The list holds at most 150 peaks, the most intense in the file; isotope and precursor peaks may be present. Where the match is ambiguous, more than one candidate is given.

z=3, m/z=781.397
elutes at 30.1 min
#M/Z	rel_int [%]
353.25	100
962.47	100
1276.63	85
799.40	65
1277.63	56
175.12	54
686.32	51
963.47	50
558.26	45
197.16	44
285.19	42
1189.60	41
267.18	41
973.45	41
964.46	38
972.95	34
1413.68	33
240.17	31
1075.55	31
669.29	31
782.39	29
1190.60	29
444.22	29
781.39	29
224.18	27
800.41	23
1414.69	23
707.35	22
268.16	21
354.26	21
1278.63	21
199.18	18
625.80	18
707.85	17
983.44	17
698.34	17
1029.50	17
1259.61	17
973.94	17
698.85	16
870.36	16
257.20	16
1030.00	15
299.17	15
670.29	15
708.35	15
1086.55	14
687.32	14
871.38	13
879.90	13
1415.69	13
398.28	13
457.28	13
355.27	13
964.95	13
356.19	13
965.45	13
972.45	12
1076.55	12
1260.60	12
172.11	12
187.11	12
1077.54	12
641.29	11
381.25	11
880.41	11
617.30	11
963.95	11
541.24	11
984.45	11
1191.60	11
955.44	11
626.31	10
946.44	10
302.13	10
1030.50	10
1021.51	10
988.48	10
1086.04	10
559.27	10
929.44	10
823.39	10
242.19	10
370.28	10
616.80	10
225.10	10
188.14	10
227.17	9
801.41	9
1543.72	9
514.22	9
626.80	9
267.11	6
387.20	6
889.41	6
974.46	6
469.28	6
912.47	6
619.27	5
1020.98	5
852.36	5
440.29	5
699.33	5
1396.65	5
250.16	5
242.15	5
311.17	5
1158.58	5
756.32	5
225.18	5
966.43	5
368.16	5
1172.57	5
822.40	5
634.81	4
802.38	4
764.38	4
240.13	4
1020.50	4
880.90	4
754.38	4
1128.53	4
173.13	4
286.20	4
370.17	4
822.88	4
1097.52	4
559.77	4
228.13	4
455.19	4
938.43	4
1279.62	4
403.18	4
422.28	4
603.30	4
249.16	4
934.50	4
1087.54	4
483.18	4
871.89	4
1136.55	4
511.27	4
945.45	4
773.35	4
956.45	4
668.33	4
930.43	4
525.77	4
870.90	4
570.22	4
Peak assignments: b1 at 172.11, y1 at 175.12, int(SV) at 187.11, int(LI-CO) at 199.18, int(HS) at 225.10, int(LI) at 227.17, int(NI) at 228.13, int(LQ) at 242.15, a2 at 257.20, int(EH) at 267.11, b2-H2O at 267.18, b2-NH3 at 268.16, b2 at 285.19, b2 isotope at 286.20, int(SVD) at 302.13, int(LQN) at 356.19, int(TEH) at 368.16, y3-NH3 at 370.17, a3 at 370.28, b3-NH3 at 381.25, y3 at 387.20, b3 at 398.28, int(SVDT) at 403.18, y4 at 444.22, int(TEHS) at 455.19, int(DTEH) at 483.18, y5-NH3 at 541.24, y5 at 558.26, y5 isotope at 559.27, b11-NH3^2 at 625.80, b11-NH3^2 isotope at 626.31, y6-NH3 at 669.29, y6-NH3 isotope at 670.29, y6 at 686.32, y6 isotope at 687.32, y12-H2O^2 at 698.34, y12-H2O^2 isotope at 698.85, y12^2 at 707.35, y12^2 isotope at 707.85, y12^2 2nd isotope at 708.35, prec^3 at 781.39, y7 at 799.40, y7 isotope at 800.41, y7 2nd isotope at 801.41, y14^2 at 822.40, y15-H2O^2 at 870.90, y15-NH3^2 at 871.38, y15^2 at 879.90, y15^2 isotope at 880.41, b8-NH3 at 912.47, y16^2 at 929.44, y8-NH3 at 945.45, y8 at 962.47, y8 isotope at 963.47, y17-H2O^2 at 963.95, y17^2 at 972.95, y17^2 isotope at 973.45, y18-H2O^2 at 1020.50, y18-NH3^2 at 1020.98, y18^2 at 1029.50, y9 at 1075.55, y9 isotope at 1076.55, y19-NH3^2 at 1077.54, y19^2 at 1086.04, b10-NH3 at 1136.55, y10-NH3 at 1172.57, y10 at 1189.60, y10 isotope at 1190.60, y10 2nd isotope at 1191.60, y11-NH3 at 1259.61, y11 at 1276.63, y11 isotope at 1277.63, y11 2nd isotope at 1278.63, y11 3rd isotope at 1279.62, y12-NH3 at 1396.65, y12 at 1413.68, y12 isotope at 1414.69, y12 2nd isotope at 1415.69
Candidates:
1. [+43.0058]-KLISVDTEHSNIYLQNGPDR, confident
Formula: C100H160N30O35; Bonds covered: 17 of 19; Protein: Ceruloplasmin (CP, P00450); Neutral mass: 2341.169 Da; Residues the ladder does not order: T7-E8, P18-D19

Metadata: The sample is from Homo sapiens. Experimental condition: material: lung tissue; clinical group: lung squamous cell carcinoma tumor; method: label-free LC-MS/MS, Q Exactive, basic reversed-phase fractionation; fraction: bRPLC fraction 06. Protease: trypsin. Precursor fragmentation: HCD.